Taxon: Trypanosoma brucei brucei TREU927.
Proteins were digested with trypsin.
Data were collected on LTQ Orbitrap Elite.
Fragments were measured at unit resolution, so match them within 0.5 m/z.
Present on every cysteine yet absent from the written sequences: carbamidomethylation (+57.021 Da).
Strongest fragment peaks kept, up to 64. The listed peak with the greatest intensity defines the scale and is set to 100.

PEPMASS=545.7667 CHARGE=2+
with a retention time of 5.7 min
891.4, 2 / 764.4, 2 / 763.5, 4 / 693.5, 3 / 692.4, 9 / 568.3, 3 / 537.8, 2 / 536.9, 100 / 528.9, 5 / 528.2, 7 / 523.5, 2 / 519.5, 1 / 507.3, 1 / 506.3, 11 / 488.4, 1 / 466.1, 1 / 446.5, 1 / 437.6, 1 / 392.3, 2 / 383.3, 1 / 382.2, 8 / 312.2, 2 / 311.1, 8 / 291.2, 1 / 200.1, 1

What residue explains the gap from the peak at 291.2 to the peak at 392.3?
The gap is 101.1, which matches threonine (T), residue mass 101.0.

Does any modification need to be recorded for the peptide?
No modifications to list.

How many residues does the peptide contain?
10 residues in total.

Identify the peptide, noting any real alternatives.
QAQAWNTSGK
Confidence: near certain, 99%
Could also be: none close

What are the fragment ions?
291.2 (y3), 392.3 (y4), 506.3 (y5), 692.4 (y6), 763.5 (y7), 891.4 (y8), 200.1 (b2), 311.1 (b3-NH3), 568.3 (b5-NH3), 382.2 (b4-NH3 or y7^2), 536.9 (precursor-H2O^2), 507.3 (y5 isotope), 693.5 (y6 isotope), 764.4 (y7 isotope)

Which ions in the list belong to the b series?
b2.

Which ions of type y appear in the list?
y3, y4, y5, y6, y7 and y8.

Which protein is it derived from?
Uncharacterized protein (Tb09.160.3220, Q38F80), residues 82 to 91.

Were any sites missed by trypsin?
No site was missed.